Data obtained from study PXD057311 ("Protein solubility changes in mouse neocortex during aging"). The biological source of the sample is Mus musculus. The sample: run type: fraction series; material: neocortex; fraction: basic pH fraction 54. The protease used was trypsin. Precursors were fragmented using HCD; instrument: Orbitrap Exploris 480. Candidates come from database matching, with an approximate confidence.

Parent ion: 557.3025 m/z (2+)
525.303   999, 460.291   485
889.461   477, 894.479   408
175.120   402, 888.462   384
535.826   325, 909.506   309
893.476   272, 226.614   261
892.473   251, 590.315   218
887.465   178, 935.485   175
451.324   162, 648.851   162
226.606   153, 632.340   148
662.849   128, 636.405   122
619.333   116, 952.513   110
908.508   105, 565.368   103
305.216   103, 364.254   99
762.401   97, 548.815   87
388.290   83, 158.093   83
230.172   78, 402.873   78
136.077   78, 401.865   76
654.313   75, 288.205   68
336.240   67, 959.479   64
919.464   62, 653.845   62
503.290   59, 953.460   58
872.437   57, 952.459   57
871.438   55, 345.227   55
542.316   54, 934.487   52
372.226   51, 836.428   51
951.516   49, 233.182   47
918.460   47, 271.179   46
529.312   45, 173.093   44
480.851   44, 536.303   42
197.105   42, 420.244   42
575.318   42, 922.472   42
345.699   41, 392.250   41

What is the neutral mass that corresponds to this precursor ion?
1112.590 Da, obtained as 2 × (m/z − 1.00728).

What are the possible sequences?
{"[+304.2071]-SM[+15.9949]DATLR": "very high, 99%"}

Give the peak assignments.
525.303 = precursor-CH4SO^2; 460.291 = y4; 175.120 = y1; 590.315 = b3-CH4SO; 305.216 = cleaved tag; 364.254 = a1; 762.401 = b5-CH4SO; 158.093 = y1-NH3; 654.313 = b3; 288.205 = y2; 372.226 = y3-NH3; 271.179 = y2-NH3; 575.318 = y5; 392.250 = b1

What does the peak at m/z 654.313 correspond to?
The signal at m/z 654.313 is annotated b3: the first 3 residues (SMD), charge 1+.

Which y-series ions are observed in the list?
y1, y2, y4 and y5.